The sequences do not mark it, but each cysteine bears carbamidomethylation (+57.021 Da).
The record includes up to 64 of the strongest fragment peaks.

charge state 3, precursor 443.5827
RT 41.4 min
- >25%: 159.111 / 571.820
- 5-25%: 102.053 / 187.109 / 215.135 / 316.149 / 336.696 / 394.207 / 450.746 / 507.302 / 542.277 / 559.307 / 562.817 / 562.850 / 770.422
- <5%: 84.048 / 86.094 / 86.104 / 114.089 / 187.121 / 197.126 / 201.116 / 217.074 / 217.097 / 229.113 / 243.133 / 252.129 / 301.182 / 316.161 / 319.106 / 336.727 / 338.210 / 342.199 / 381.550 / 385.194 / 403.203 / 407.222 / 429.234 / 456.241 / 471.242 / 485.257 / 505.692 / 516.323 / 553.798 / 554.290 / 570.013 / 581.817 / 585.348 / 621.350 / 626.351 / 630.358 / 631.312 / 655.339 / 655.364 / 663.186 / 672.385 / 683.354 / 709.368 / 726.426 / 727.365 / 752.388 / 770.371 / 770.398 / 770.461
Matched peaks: y5 = 559.307, y6 = 672.385, y6++ = 336.696, y7++ = 394.207, y8++ = 450.746, y9++ = 507.302, y10++ = 571.820, y11++ = 621.350, b2 = 187.109, b3 = 316.149, b4 = 429.234, b7 = 770.422, y4-NH3 = 485.257, y4-NH3++ = 243.133, y5-NH3 = 542.277, y6-NH3 = 655.364, y7-NH3 = 770.398, y10-H2O++ = 562.817, a2 = 159.111, internal VEL = 342.199, internal GGNR = 385.194, internal ELID = 471.242, immonium L/I = 86.094
Rank 1: SVELIDIGGNRR, probability 0.99
Modified residues: none | Formula: C55H97N19O19 | Calculated mass: 1327.7208 Da | Matched intensity: 71% | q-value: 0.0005 | Protein: Urease subunit alpha (ureA, P14916) | Residues: 183-194 | Order not shown by the fragments: G8-R12

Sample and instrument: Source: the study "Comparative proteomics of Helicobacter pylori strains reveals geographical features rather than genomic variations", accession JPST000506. Conditions of this sample: organism: Helicobacter pylori. Digest: trypsin.